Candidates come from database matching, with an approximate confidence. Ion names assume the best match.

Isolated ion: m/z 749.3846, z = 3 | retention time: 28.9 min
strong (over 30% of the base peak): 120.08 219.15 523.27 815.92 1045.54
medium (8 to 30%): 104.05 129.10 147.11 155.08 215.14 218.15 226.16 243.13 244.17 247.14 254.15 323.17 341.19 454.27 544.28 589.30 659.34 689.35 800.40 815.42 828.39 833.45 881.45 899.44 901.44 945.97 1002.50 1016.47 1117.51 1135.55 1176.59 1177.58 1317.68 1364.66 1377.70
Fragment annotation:
129.10,y1-H2O
147.11,y1
215.14,a2
226.16,y2-H2O
243.13,b2
244.17,y2
454.27,y4-H2O
659.34,y12++
815.42,y15-NH3++
815.92,y15-NH3++ isotope
881.45,y16++
945.97,y17++
1002.50,y18++
1117.51,b10
1317.68,y12
Best hit: ELLEDSEITSTDIKAEVEPK (90%)
Modified residues: none
Precursor error: +4.7 ppm
Bond coverage: 7 of 19
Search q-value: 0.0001
Organism: Methanococcus maripaludis
Neutral mass: 2245.132 Da

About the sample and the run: Species in the dataset: Nitratidesulfovibrio vulgaris str. Hildenborough and Methanococcus maripaludis S2. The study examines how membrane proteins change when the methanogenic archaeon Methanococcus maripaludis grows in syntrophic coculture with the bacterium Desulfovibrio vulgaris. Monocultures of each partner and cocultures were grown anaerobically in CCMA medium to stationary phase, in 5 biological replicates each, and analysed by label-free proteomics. Sample conditions: treatment: monoculture; material: whole cells; medium: CCMA medium, anaerobic, 37 °C; time: stationary phase. The digesting enzyme was trypsin. Fragmentation was carried out by HCD, with Orbitrap Exploris 480 as the instrument.